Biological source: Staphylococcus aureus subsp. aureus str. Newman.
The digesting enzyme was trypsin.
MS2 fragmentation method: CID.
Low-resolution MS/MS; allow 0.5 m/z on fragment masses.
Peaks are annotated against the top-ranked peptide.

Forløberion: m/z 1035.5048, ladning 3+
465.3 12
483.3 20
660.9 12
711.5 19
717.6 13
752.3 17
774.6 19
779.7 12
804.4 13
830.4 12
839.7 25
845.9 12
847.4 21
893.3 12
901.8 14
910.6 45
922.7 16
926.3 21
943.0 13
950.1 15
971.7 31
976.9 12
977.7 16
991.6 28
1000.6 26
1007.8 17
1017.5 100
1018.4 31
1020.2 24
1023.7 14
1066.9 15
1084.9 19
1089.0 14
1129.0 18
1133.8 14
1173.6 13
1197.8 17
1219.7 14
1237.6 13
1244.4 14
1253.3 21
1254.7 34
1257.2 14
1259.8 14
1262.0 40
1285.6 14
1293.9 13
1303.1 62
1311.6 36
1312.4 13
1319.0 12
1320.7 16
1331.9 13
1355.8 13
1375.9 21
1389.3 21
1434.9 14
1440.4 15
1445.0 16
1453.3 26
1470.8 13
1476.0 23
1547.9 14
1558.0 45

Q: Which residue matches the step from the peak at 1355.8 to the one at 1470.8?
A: Measured gap 115.0 versus residue mass 115.0: a match to aspartate (D).

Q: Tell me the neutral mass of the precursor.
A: Taking the proton mass 1.00728 off the m/z and then multiplying by 3 gives 3103.493 Da.

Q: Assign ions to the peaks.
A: 483.3 = y4+; 660.9 = b13++; 711.5 = y6+; 774.6 = b15++; 779.7 = y14++; 839.7 = y7+; 893.3 = y16++; 910.6 = y8+; 926.3 = b18++; 950.1 = y17++; 977.7 = b9+; 1020.2 = y19-H2O++; 1133.8 = b22++; 1197.8 = b23++; 1254.7 = y11+; 1262.0 = y23++; 1311.6 = b25++; 1320.7 = b13+; 1355.8 = y12+; 1375.9 = b26++; 1389.3 = y26++; 1434.9 = b14+; 1440.4 = b27++; 1453.3 = y27++; 1470.8 = y13+; 1476.0 = b28++; 1547.9 = b15+; 1558.0 = y14+

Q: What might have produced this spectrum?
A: AQQAAIK(+8)EEASANNLSDTSQEAQEVQEAK(+8)
Confidence: 0.99

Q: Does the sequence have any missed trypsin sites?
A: No missed cleavages.

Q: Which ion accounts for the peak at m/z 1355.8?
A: mz=1355.8; ion=y12+; description=the last 12 residues (TSQEAQEVQEAK), charge 1+

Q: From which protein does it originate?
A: Uncharacterized protein (NWMN_1631, A0A0H3KH29), residues 208 to 236.

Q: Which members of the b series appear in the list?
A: b9, b13, b14, b15, b18, b22, b23, b25, b26, b27 and b28.